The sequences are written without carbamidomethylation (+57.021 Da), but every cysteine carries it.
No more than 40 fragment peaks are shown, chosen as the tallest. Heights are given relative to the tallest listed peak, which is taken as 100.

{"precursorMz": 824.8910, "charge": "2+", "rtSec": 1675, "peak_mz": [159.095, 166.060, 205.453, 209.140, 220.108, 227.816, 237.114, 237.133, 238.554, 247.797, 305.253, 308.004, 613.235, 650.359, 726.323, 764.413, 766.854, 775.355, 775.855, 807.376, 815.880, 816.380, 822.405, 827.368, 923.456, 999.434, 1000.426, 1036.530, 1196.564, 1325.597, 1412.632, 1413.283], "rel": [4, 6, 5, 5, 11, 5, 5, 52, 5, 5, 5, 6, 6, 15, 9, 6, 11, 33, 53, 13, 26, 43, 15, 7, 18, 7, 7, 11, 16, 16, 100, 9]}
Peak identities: 650.36 is y6; 822.41 is y8; 923.46 is y9; 1036.53 is y10; 1196.56 is y11; 1325.60 is y12; 1412.63 is y13; 775.36 is y14++; 237.13 is b2; 613.24 is b5; 726.32 is b6; 827.37 is b7; 766.85 is y14-NH3++; 209.14 is a2; 815.88 is parent-H2O++; 816.38 is parent-NH3++; 775.86 is y14++ 13C
Proposed sequence: VHSECLTGDAFGSLR
Reliability: near certain, 99%
Modifications: only the fixed ones
Elemental formula: C69H109N21O24S
Precursor mass error: -0.0 ppm
Bonds covered: 8 of 14
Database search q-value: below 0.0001
Species: Ferrimicrobium acidiphilum
Residues whose order the peaks leave open: G8-D9, A10-R15

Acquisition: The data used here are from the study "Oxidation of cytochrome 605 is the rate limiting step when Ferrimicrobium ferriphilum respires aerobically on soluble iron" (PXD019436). This sample is of Ferrimicrobium acidiphilum DSM 19497 origin. Experimental condition: strain: DSM 19497; material: cells. Enzyme used for proteolysis: trypsin. Fragmentation: HCD; instrument: Orbitrap Fusion.